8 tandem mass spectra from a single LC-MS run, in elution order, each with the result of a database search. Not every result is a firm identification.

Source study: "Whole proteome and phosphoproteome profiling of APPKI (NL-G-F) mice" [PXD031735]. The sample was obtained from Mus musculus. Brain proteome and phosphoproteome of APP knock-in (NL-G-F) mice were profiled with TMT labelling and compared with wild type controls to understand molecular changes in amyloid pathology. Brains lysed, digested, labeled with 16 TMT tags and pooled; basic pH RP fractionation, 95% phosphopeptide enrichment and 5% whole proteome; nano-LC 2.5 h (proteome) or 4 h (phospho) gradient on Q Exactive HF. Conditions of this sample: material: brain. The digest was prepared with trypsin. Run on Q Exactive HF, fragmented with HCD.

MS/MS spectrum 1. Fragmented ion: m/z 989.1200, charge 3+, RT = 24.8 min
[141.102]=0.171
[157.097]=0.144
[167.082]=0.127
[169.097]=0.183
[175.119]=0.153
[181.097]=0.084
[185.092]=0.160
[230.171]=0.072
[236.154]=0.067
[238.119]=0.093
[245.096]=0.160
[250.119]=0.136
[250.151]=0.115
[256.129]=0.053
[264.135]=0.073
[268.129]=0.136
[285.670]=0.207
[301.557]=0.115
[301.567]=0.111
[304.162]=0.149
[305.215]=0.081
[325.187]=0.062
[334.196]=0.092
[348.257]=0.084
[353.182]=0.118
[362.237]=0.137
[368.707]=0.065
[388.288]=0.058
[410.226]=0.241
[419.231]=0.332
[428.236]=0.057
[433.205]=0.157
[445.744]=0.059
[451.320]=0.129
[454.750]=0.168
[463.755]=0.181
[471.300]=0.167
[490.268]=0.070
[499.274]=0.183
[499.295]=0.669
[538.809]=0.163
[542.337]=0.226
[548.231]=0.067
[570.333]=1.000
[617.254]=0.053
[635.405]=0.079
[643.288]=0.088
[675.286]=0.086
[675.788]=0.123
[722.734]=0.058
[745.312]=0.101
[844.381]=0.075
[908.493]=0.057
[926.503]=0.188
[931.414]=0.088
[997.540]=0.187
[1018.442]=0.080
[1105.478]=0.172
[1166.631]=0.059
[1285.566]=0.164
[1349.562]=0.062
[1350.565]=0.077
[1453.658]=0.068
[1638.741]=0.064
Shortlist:
- (+304.21)-GHAPSTAAPAPSPAPM(+15.99)SSSVQS(+79.97)DEER picked at isotope +1 (confidence 99%)
Modifications: a TMTpro tag on the N-terminus, oxidation on M16 and phosphorylation on S22 | Molecular formula: C113[13C]7H192N33[15N]2O48PS | Source protein: Transmembrane protein 163 (Tmem163, Q8C996) | Protein positions: 24-49 | Neutral mass: 2964.338 Da (M+1 peak) | Order taken from the database: S5-T6, P9-S22
Assigned peaks: 141.102 internal-AP-CO | 157.097 internal-PS-CO | 167.082 internal-PS-H2O | 169.097 internal-AP | 175.119 y1 | 185.092 internal-PS | 238.119 internal-APS-H2O | 245.096 internal-PM(+15.99) | 250.151 b2²⁺ | 256.129 internal-APS | 285.670 b3²⁺ | 304.162 y2 | 305.215 cleaved tag | 325.187 b4-H2O²⁺ | 334.196 b4²⁺ | 353.182 internal-PAPS | 362.237 b1 | 368.707 b5-H2O²⁺ | 419.231 b6-H2O²⁺ | 428.236 b6²⁺ | 433.205 y3 | 454.750 b7-H2O²⁺ | 463.755 b7²⁺ | 471.300 a2 | 490.268 b8-H2O²⁺ | 499.274 b8²⁺ | 499.295 b2 | 542.337 a3 | 548.231 y4 | 570.333 b3 | 617.254 y5-H3PO4 | 675.286 y12-H3PO4²⁺ | 675.788 y12-H3PO4²⁺ iso1 | 745.312 y6-H3PO4 | 844.381 y7-H3PO4 | 908.493 b7-H2O | 926.503 b7 | 931.414 y8-H3PO4 | 997.540 b8 | 1018.442 y9-H3PO4 | 1105.478 y10-H3PO4 | 1349.562 y12-H3PO4 | 1350.565 y12-H3PO4 iso1

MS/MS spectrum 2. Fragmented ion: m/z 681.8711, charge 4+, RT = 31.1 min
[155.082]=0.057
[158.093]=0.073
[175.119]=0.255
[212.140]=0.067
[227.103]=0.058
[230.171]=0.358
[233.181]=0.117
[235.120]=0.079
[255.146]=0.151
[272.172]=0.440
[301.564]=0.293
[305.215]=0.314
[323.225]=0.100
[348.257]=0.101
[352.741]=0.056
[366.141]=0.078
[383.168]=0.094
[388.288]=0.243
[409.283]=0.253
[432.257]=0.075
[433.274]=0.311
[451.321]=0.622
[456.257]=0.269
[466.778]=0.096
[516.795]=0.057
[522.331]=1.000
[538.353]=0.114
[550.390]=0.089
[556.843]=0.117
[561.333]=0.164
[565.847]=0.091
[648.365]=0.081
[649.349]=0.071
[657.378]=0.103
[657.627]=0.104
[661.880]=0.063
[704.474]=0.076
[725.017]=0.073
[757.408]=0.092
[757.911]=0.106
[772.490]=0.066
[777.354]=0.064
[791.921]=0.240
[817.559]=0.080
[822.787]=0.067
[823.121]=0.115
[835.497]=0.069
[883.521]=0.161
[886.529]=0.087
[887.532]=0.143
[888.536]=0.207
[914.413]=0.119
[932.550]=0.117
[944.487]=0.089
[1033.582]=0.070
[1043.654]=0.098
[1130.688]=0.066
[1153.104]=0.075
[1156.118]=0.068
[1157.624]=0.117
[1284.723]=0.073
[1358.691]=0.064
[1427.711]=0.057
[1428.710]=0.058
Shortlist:
- (+304.21)-QQSSSSK(+304.21)GDS(+79.97)PELK(+304.21)PR picked at isotope +1 (confidence 50%)
- (+304.21)-QQSS(+79.97)SSK(+304.21)GDSPELK(+304.21)PR picked at isotope +1 (confidence 20%)
- (+304.21)-QQSSS(+79.97)SK(+304.21)GDSPELK(+304.21)PR picked at isotope +1 (confidence 15%)
- (+304.21)-QQSSSS(+79.97)K(+304.21)GDSPELK(+304.21)PR picked at isotope +1 (confidence 15%)
Source protein: Disabled homolog 2-interacting protein (Dab2ip, Q3UHC7) | Protein positions: 969-984 | Neutral mass: 2723.455 Da (M+1 peak)
Assigned peaks, taking the likeliest candidate: 158.093 y1-NH3 | 175.119 y1 | 255.146 y2-NH3 | 272.172 y2 | 305.215 cleaved tag | 352.741 y3²⁺ | 409.283 y4²⁺ | 433.274 b1 | 522.331 y6²⁺ | 556.843 y7-H3PO4²⁺ | 561.333 b2 | 648.365 b3 | 704.474 y3 | 757.408 b9²⁺ | 757.911 b9²⁺ iso1 | 772.490 internal-PELK(+304.21) | 791.921 b10-H3PO4²⁺ | 817.559 y4 | 1043.654 y6 | 1284.723 y9-H3PO4

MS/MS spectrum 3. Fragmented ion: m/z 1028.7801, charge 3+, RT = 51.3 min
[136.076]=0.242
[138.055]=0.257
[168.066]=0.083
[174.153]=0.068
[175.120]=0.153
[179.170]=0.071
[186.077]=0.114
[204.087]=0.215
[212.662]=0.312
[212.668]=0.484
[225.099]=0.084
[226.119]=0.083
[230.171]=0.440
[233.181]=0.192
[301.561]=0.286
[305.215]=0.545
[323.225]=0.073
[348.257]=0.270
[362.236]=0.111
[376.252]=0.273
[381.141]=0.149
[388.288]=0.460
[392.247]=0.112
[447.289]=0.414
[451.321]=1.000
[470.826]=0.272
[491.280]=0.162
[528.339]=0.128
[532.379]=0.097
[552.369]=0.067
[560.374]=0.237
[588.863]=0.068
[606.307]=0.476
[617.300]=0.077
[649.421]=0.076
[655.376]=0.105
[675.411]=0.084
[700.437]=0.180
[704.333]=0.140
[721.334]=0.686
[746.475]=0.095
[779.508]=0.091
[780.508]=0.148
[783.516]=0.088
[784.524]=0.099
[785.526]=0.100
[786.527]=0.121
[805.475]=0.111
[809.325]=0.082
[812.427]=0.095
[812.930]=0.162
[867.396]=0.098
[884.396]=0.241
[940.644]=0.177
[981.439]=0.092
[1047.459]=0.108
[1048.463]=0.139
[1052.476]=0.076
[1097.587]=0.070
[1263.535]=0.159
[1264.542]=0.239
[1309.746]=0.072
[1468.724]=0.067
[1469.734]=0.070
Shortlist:
- (+304.21)-GEDDYYTDGEES(+79.97)S(+79.97)DDGK(+304.21)K(+304.21) picked at isotope +2 (confidence 85%)
- (+304.21)-GEDDYYT(+79.97)DGEES(+79.97)SDDGK(+304.21)K(+304.21) picked at isotope +2 (confidence 5%)
Modifications: a TMTpro tag on the N-terminus, phosphorylation on S12, phosphorylation on S13, a TMTpro tag on K17 and a TMTpro tag on K18 | Molecular formula: C105[13C]21H193N23[15N]6O55P2 | Source protein: Cilia- and flagella-associated protein 97 (Cfap97, Q6ZPR1) | Protein positions: 149-166 | Neutral mass: 3083.318 Da (M+2 peak) | Order taken from the database: T7-D8, G9-D14, G16-K17
Assigned peaks, taking the likeliest candidate: 136.076 immonium Y | 305.215 cleaved tag | 362.236 b1 | 451.321 y1 | 470.826 y3²⁺ | 491.280 b2 | 528.339 y4²⁺ | 606.307 b3 | 721.334 b4 | 884.396 b5 | 940.644 y3 | 1047.459 b6 | 1048.463 b6 iso1 | 1263.535 b8 | 1264.542 b8 iso1

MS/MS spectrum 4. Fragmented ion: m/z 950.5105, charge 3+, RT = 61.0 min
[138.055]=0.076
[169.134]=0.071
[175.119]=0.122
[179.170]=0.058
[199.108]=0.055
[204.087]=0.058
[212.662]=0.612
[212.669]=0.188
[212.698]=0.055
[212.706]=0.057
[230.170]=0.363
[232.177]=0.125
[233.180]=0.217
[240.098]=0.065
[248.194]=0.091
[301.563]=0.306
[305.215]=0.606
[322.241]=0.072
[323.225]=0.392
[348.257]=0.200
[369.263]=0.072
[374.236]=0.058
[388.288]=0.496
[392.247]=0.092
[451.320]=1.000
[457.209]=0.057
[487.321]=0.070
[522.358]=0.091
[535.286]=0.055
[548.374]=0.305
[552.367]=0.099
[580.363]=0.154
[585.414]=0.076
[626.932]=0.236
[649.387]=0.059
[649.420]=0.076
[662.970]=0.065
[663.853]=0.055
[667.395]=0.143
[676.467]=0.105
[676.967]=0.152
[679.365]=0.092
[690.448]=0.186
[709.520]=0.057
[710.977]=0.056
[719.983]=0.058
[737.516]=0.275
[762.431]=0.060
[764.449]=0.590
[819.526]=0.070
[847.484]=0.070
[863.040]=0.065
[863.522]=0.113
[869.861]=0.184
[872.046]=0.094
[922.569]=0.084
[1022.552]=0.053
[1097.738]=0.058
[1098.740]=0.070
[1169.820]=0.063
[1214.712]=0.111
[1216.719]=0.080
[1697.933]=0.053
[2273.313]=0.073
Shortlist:
- (+304.21)-K(+304.21)K(+304.21)T(+79.97)VSFS(+79.97)SM(+15.99)PSEK(+304.21) picked at isotope +1 (confidence 60%)
- (+304.21)-K(+304.21)K(+304.21)T(+79.97)VSFSS(+79.97)M(+15.99)PSEK(+304.21) picked at isotope +1 (confidence 35%)
Source protein: Inactive phospholipase C-like protein 1 (Plcl1, Q3USB7) | Protein positions: 92-104 | Neutral mass: 2848.510 Da (M+1 peak)
Assigned peaks, taking the likeliest candidate: 305.215 cleaved tag | 369.263 b1²⁺ | 451.320 y1 | 580.363 y2 | 585.414 b2²⁺ | 626.932 b3-H3PO4²⁺ | 649.387 y3-H2O | 667.395 y3 | 676.467 b4-H3PO4²⁺ | 676.967 b4-H3PO4²⁺ iso1 | 709.520 a1 | 719.983 b5-H3PO4²⁺ | 737.516 b1 | 764.449 y4 | 847.484 y5-CH4SO | 1169.820 b2

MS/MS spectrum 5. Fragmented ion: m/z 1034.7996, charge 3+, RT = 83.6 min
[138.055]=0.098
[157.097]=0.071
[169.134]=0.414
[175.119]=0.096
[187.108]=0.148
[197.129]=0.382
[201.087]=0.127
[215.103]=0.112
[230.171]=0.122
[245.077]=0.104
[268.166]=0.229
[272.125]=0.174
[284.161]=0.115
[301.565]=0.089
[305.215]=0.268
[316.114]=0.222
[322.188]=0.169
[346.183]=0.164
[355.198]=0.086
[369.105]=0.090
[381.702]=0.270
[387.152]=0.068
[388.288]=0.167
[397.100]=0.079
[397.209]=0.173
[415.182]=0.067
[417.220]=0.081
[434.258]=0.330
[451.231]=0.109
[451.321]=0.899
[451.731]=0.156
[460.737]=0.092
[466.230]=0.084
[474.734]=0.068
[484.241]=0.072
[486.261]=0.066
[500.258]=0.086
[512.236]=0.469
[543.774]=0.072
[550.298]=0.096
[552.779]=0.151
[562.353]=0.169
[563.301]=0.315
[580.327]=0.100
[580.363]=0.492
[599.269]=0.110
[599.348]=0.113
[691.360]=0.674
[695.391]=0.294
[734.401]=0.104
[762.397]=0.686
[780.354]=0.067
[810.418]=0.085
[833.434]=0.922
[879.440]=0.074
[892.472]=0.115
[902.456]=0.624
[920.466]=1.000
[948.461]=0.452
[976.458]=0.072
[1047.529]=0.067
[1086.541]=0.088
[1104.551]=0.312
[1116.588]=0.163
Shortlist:
- (+304.21)-EEQAASPVAEDVGDVGVS(+79.97)S(+79.97)DDEK(+304.21) picked at isotope +1 (confidence 95%)
Modifications: a TMTpro tag on the N-terminus, phosphorylation on S18, phosphorylation on S19 and a TMTpro tag on K23 | Molecular formula: C110[13C]14H201N27[15N]4O56P2 | Source protein: Phosphatidate phosphatase LPIN2 (Lpin2, Q99PI5) | Protein positions: 169-191 | Neutral mass: 3101.377 Da (M+1 peak) | Order taken from the database: P7-V8, A9-S19
Assigned peaks: 157.097 internal-VG | 169.134 internal-PV-CO | 187.108 internal-DV-CO | 197.129 internal-PV | 201.087 internal-AE | 215.103 internal-DV | 245.077 internal-ED | 268.166 internal-PVA | 272.125 internal-DVG | 284.161 internal-SPV | 305.215 cleaved tag | 316.114 internal-AED | 355.198 internal-ASPV | 387.152 internal-DVGD | 397.209 internal-PVAE | 415.182 internal-VAED | 434.258 b1 | 451.321 y1 | 512.236 internal-PVAED | 562.353 y2-H2O | 563.301 b2 | 580.363 y2 | 691.360 b3 | 695.391 y3 | 734.401 a4 | 762.397 b4 | 810.418 y4 | 833.434 b5 | 879.440 y5-H3PO4 | 892.472 a6 | 902.456 b6-H2O | 920.466 b6 | 1116.588 b8

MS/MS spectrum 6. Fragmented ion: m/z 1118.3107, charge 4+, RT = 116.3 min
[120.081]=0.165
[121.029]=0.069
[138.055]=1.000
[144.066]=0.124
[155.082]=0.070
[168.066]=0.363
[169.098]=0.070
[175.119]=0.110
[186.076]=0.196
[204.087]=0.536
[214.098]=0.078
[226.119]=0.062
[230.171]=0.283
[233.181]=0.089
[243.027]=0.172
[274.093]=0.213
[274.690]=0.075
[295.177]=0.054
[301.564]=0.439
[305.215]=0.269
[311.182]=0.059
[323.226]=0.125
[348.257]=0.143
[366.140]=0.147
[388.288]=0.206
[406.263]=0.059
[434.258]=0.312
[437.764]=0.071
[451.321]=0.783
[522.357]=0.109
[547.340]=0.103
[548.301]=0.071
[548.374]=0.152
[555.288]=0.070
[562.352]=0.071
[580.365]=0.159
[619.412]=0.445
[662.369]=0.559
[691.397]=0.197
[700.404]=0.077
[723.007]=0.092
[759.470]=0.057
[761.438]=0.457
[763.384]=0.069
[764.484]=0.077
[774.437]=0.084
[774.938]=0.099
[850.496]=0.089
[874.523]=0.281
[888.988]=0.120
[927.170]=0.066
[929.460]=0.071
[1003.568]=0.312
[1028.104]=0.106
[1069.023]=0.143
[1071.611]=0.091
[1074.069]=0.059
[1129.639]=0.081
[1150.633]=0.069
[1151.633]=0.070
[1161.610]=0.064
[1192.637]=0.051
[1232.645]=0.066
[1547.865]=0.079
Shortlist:
- (+304.21)-EIDVLEFGESAPAASK(+304.21)ENSAAPS(+79.97)PGRPQSAS(+79.97)PAK(+304.21) picked at isotope +2 (confidence 40%)
- (+304.21)-EIDVLEFGES(+79.97)APAASK(+304.21)ENSAAPSPGRPQSAS(+79.97)PAK(+304.21) picked at isotope +2 (confidence 20%)
- (+304.21)-EIDVLEFGESAPAASK(+304.21)ENS(+79.97)AAPSPGRPQSAS(+79.97)PAK(+304.21) picked at isotope +2 (confidence 10%)
- (+304.21)-EIDVLEFGESAPAAS(+79.97)K(+304.21)ENSAAPSPGRPQSAS(+79.97)PAK(+304.21) picked at isotope +2 (confidence 10%)
Source protein: Paralemmin-1 (Palm, Q9Z0P4) | Protein positions: 94-127 | Neutral mass: 4469.214 Da (M+2 peak)
Assigned peaks, taking the likeliest candidate: 120.081 immonium F | 305.215 cleaved tag | 311.182 internal-PGR | 406.263 a1 | 434.258 b1 | 451.321 y1 | 522.357 y2 | 547.340 b2 | 619.412 y3 | 662.369 b3 | 691.397 y11-H3PO4²⁺ | 759.470 y5-H3PO4 | 761.438 b4 | 874.523 b5 | 1003.568 b6 | 1071.611 y8-H3PO4 | 1150.633 b7 | 1151.633 b7 iso1

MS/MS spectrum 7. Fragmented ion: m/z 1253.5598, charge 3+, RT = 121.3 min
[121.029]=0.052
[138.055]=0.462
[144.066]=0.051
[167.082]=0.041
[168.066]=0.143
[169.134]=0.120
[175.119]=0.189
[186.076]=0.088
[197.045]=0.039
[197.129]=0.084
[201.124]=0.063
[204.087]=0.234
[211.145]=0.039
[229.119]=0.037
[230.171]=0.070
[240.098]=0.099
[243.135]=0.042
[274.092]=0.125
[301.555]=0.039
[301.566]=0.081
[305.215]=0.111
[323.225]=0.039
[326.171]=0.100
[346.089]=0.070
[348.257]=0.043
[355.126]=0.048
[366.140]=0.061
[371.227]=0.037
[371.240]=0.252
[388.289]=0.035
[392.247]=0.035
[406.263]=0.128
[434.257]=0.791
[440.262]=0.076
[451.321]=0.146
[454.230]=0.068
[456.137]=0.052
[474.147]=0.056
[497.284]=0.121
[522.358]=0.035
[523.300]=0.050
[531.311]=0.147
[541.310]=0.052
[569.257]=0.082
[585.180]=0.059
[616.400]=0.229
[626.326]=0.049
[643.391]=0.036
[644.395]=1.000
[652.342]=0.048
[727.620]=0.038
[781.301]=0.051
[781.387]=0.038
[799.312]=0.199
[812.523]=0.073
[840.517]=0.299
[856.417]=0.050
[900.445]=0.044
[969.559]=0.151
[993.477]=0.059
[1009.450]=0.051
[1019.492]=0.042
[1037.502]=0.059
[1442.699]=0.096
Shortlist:
- (+304.21)-EPLPVEQDDDIEVIVDETS(+79.97)DHTEETS(+79.97)PVR picked at isotope +1 (confidence 55%)
- (+304.21)-EPLPVEQDDDIEVIVDET(+79.97)SDHTEETS(+79.97)PVR picked at isotope +1 (confidence 30%)
Source protein: Autophagy-related protein 16-1 (Atg16l1, Q8C0J2) | Protein positions: 230-258 | Neutral mass: 3757.658 Da (M+1 peak)
Assigned peaks, taking the likeliest candidate: 169.134 internal-PV-CO | 175.119 y1 | 197.129 internal-PV | 201.124 internal-VE-CO | 211.145 internal-PL | 229.119 internal-VE | 243.135 internal-IE | 305.215 cleaved tag | 326.171 internal-PVE | 346.089 internal-DDD | 371.240 y3 | 406.263 a1 | 434.257 b1 | 440.262 y4-H3PO4 | 454.230 internal-PVEQ | 474.147 internal-QDDD | 531.311 b2 | 541.310 y5-H3PO4 | 569.257 internal-PVEQD | 616.400 a3 | 644.395 b3 | 812.523 a5 | 840.517 b5 | 900.445 y8-H3PO4 | 969.559 b6 | 1037.502 y9-H3PO4 | 1442.699 b10

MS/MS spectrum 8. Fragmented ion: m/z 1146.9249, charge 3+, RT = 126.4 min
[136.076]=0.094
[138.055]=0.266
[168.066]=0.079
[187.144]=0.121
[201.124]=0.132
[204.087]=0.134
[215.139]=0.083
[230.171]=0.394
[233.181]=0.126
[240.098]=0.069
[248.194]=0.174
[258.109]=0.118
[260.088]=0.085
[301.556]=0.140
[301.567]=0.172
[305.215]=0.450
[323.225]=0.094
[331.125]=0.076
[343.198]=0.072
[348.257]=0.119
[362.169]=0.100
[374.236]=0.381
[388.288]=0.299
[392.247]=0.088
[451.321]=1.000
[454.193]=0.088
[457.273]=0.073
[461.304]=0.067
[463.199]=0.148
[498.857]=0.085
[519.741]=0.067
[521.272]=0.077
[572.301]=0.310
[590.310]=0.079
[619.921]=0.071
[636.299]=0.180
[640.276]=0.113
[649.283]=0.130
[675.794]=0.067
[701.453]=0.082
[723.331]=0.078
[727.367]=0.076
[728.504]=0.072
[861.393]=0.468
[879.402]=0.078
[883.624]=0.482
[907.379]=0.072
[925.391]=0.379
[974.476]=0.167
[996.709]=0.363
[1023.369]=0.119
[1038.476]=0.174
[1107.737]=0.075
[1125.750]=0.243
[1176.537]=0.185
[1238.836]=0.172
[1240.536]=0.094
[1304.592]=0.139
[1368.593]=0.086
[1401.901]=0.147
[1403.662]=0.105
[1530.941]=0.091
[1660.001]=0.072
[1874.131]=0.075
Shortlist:
- (+304.21)-S(+79.97)M(+15.99)DSSDLSDGAVTLQEYLELK(+304.21)K(+304.21) picked at isotope +1 (confidence 90%)
Modifications: a TMTpro tag on the N-terminus, phosphorylation on S1, oxidation on M2, a TMTpro tag on K21 and a TMTpro tag on K22 | Molecular formula: C127[13C]21H245N28[15N]6O53PS | Source protein: ARF GTPase-activating protein GIT1 (Git1, Q68FF6) | Protein positions: 419-440 | Neutral mass: 3437.753 Da (M+1 peak) | Order taken from the database: S1-D6, L7-Q15
Assigned peaks: 136.076 immonium Y | 260.088 internal-SDG | 305.215 cleaved tag | 331.125 internal-SDGA | 343.198 internal-TLQ | 451.321 y1 | 498.857 y3²⁺ | 521.272 b2-H3PO4 | 619.921 y5²⁺ | 636.299 b3-H3PO4 | 701.453 y6²⁺ | 723.331 b4-H3PO4 | 883.624 y2 | 925.391 b6-H3PO4 | 996.709 y3 | 1023.369 b6 | 1038.476 b7-H3PO4 | 1107.737 y4-H2O | 1125.750 y4 | 1238.836 y5 | 1240.536 b9-H3PO4 | 1368.593 b11-H3PO4 | 1401.901 y6 | 1530.941 y7